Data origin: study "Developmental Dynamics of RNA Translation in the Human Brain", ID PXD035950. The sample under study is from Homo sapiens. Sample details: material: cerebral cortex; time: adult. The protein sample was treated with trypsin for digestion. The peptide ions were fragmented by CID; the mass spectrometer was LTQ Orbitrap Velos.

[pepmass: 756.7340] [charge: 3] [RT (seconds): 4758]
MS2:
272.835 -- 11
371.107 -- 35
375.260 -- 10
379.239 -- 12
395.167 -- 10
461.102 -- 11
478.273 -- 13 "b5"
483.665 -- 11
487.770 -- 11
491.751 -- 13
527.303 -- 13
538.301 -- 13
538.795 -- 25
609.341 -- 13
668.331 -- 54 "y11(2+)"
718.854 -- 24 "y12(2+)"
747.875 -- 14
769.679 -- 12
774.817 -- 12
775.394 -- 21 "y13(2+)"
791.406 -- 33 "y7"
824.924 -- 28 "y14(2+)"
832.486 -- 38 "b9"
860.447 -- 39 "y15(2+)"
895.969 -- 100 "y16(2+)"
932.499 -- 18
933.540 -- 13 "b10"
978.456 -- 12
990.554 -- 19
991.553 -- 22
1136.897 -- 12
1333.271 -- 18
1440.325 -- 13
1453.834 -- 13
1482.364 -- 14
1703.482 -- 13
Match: (-17.03)-QPIGVAAVITPWNFPSAM(+15.99)ITR (90%)
PTMs: cyclisation to pyroglutamate on the N-terminus and oxidation on M18; Elemental formula: C105H162N26O28S; Monoisotopic mass: 2267.1773 Da; Source protein: Succinate-semialdehyde dehydrogenase, mitochondrial (ALDH5A1, P51649); Species: Homo sapiens